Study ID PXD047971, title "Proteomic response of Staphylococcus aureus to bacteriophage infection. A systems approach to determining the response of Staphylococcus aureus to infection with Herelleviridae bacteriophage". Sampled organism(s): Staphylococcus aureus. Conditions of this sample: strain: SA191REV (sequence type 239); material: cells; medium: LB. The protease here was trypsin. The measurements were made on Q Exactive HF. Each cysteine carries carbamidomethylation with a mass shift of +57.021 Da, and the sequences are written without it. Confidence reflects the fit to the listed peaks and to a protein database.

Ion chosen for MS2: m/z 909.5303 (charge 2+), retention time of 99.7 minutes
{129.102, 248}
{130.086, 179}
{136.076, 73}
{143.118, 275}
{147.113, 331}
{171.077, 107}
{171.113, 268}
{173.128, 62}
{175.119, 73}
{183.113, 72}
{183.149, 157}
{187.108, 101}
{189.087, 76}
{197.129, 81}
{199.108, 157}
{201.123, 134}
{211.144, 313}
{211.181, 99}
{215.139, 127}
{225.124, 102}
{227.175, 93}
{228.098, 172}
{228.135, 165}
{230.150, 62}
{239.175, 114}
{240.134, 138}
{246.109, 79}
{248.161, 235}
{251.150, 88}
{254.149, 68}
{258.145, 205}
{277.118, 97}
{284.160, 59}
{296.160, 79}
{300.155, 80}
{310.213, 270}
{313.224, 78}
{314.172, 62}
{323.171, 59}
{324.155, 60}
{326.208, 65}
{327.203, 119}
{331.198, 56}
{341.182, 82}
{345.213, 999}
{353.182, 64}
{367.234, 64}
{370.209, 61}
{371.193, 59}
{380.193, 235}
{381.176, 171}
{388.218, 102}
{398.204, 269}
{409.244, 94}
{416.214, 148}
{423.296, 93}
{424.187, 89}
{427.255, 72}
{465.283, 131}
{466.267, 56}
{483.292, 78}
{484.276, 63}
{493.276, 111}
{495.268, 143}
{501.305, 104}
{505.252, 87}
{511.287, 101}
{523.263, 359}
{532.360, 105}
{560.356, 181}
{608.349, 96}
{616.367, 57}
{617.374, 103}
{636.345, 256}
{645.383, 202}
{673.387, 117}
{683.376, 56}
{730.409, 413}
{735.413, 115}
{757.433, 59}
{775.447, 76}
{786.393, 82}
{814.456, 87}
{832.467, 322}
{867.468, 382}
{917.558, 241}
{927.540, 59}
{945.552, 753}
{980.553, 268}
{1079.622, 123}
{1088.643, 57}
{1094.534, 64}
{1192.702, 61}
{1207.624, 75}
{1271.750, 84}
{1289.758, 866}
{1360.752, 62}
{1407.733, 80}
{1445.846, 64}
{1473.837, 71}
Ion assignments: 147.113 is y1, 248.161 is y2, 345.213 is y3, 616.367 is y6, 673.387 is y7, 730.409 is y8, 867.468 is y9, 980.553 is y10, 1079.622 is y11, 1192.702 is y12, 1289.758 is y13, 645.383 is y13^2+, 171.113 is b2, 258.145 is b3, 416.214 is b5, 1088.643 is b11, 1360.752 is b15, 1473.837 is b16, 129.102 is y1-H2O, 130.086 is y1-NH3, 327.203 is y3-H2O, 1271.750 is y13-H2O, 240.134 is b3-H2O, 341.182 is b4-H2O, 398.204 is b5-H2O, 511.287 is b6-H2O, 143.118 is a2, 230.150 is a3, 388.218 is a5, 1445.846 is a16, 171.077 is internal ST-H2O, 173.128 is internal LS-CO, 183.113 is internal LS-H2O, 183.149 is internal LP-CO, 189.087 is internal ST, 199.108 is internal PT, 201.123 is internal LS, 211.144 is internal LP, 228.098 is internal STG-H2O, 246.109 is internal STG, 251.150 is internal LH, 310.213 is internal PLV, 423.296 is internal LPLV, 560.356 is internal PLVLH, 617.374 is internal PLVLHG
Leading candidate: GLSTGLPLVLHGGTGIPTK (very high)
Modifications: none; Explained intensity: 58%